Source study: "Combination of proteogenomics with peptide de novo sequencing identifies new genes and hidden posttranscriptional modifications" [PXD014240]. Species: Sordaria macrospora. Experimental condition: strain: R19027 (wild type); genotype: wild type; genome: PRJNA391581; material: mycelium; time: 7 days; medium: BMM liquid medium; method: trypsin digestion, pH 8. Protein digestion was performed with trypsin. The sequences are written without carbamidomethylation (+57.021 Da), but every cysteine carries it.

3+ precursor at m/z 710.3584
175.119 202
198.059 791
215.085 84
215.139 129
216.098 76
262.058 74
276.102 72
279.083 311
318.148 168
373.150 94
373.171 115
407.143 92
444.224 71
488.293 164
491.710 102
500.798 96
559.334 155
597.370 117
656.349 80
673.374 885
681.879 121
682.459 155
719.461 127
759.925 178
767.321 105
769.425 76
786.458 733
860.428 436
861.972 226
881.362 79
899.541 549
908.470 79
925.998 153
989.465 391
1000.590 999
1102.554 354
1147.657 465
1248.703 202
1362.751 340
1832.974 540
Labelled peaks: 175.119 y1 +R, 488.293 y4 +QGK, 559.334 y5 +A, 673.374 y6 +N, 786.458 y7 +I, 899.541 y8 +L, 1000.590 y9 +T, 500.798 y9^2+, 1147.657 y10 +F, 1248.703 y11 +T, 1362.751 y12 +N, 681.879 y12^2+, 759.925 y14^2+ +GV, 861.972 y16^2+ +GF, 925.998 y17^2+ +Q, 279.083 b2 +MM[Oxidation], 407.143 b3 +Q, 767.321 b7, 881.362 b8 +N, 656.349 y6-NH3, 769.425 y7-NH3, 1832.974 y17-H2O, 215.085 b2-CH4SO, 215.139 internal TL, 216.098 internal NT, 276.102 internal M[Oxidation]Q
Suggested sequence: MM[Oxidation]QGFGVNTFTLINAQGKR (55%); alternatively M[Oxidation]MQGFGVNTFTLINAQGKR (45%)
Source protein: Catalase (SMACR_04557, A0A8S8ZIV8) | Location: 261-279 | Observed mass: 2128.053 Da
Apparently also in the isolation window: LGM[Oxidation]LEGEWEALR, 2+, precursor 710.35. Ions: 318.148 b3, 860.428 y7, 989.465 y8, 1102.554 y9